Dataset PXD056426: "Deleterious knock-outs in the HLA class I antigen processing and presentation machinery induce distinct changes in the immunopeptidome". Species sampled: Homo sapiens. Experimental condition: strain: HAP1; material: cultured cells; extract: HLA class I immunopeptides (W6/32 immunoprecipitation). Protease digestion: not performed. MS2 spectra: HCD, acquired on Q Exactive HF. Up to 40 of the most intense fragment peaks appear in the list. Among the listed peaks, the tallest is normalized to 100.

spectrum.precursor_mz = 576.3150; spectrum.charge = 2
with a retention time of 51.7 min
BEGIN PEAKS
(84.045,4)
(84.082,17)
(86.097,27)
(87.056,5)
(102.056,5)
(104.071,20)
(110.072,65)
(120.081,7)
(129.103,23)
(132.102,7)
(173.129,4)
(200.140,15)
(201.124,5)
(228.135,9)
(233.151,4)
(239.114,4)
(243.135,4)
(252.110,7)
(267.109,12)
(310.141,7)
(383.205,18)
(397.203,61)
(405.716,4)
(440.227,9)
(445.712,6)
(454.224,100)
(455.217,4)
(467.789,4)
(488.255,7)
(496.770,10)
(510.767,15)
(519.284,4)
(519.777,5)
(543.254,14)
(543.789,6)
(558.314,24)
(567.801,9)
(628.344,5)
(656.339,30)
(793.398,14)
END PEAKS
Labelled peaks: 84.045 (imm E-H2O) | 86.097 (imm L/I) | 87.056 (imm N) | 102.056 (imm E) | 110.072 (imm H) | 132.102 (y1+) | 200.140 (internal NL-CO) | 228.135 (internal NL) | 243.135 (internal EL) | 252.110 (internal HN) | 397.203 (b6++) | 445.712 (b7-NH3++) | 454.224 (b7++) | 510.767 (b8++) | 543.254 (b4+) | 567.801 (prec-NH3++) | 628.344 (a5+) | 656.339 (b5+) | 793.398 (b6+)
Likeliest peptide: REQELHNLL
Assignment confidence: 0.99
Other possibilities: none
Modifications: none
Share of listed intensity explained: 67%
Species: Homo sapiens
Residues the ladder does not order: R1-E4